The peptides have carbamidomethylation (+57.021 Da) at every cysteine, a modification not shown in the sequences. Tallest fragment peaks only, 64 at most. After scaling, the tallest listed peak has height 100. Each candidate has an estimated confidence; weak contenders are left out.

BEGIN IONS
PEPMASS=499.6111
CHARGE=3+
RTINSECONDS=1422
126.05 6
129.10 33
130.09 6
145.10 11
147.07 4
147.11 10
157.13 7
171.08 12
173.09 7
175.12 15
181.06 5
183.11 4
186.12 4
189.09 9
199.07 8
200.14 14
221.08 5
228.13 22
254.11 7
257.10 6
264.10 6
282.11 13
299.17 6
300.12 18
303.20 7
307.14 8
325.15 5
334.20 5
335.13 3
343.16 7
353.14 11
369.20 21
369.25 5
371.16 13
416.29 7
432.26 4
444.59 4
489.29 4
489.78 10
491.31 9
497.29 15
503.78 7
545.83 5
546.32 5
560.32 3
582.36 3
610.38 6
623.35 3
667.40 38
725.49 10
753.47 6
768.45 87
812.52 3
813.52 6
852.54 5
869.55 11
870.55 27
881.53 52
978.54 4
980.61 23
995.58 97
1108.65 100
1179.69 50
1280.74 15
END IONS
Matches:
1. ESTALNLTGLKGHR (confidence 99%)
Modified residues: none | Matched intensity: 68% | Bond coverage: 11 of 13 | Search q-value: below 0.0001 | Source protein: phosphoserine transaminase (SMACR_04494, A0A8S9A163) | Taxon: Sordaria macrospora | Observed mass: 1495.811 Da | Order not fixed by the main ion series: E1-S2, G12-H13
Annotation: 175.12 y1, 369.20 y3, 497.29 y4, 610.38 y5, 667.40 y6, 334.20 y6^2, 768.45 y7, 881.53 y8, 995.58 y9, 1108.65 y10, 1179.69 y11, 1280.74 y12, 432.26 y8-H2O^2, 978.54 y9-NH3, 489.29 y9-H2O^2, 489.78 y9-NH3^2, 545.83 y10-H2O^2, 546.32 y10-NH3^2, 199.07 b2-H2O, 300.12 b3-H2O, 371.16 b4-H2O, 189.09 a2, 145.10 TA-CO internal, 173.09 TA internal, 200.14 LN-CO internal, 228.13 LN internal, 299.17 ALN internal
Probable co-eluting peptide: KGSPLVIGVK, charge 2, m/z 499.32; its peaks: 147.11 y1, 186.12 b2, 303.20 y3, 416.29 y4, 582.36 b6, 725.49 y7, 812.52 y8

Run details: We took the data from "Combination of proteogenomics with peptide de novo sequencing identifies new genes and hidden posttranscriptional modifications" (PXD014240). The biological source of the sample is Sordaria macrospora. Recorded for this sample: strain: R19027 (wild type); genotype: wild type; genome: PRJNA391581; material: mycelium; time: 7 days; medium: BMM liquid medium; method: trypsin digestion, pH 8. Proteins were digested with trypsin.